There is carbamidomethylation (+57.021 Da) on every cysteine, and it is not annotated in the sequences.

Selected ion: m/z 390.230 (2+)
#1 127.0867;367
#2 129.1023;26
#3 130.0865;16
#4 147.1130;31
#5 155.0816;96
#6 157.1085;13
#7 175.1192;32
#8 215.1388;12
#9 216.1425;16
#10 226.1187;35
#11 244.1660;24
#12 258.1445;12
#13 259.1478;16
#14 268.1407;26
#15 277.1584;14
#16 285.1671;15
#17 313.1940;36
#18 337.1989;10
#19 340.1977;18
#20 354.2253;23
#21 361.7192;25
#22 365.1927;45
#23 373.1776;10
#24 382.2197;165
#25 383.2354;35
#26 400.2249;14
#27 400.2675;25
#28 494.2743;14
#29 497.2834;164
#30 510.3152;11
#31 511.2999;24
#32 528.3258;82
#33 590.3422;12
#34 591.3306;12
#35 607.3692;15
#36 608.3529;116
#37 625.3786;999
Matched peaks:
147.1130,y1 +K
244.1660,y2 +P
400.2675,y3 +R
528.3258,y4 +Q
625.3786,y5 +P
313.1940,y5(2+)
361.7192,y6(2+) +P
155.0816,b2 +GP
129.1023,y1-H2O
130.0865,y1-NH3
510.3152,y4-H2O
511.2999,y4-NH3
608.3529,y5-NH3
127.0867,a2
226.1187,internal PQ
285.1671,internal QR
382.2197,internal PQR
Peptide candidates:
  GPPQRPK	99%
Modifications: none
Elemental formula: C34H58N12O9
Monoisotopic mass: 778.4450 Da
Protein: Eukaryotic translation initiation factor 4B (EIF4B, P23588)
Order not shown by the fragments: none

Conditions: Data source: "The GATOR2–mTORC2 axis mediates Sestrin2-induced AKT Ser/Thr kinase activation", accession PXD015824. The sample is from Homo sapiens. Sample details: strain: HepG2; material: cell lysate; extract: anti-Flag pull-down; time: 24 h after adenovirus. The protein sample was treated with trypsin for digestion. The instrument was Orbitrap Fusion, and the fragmentation method was HCD.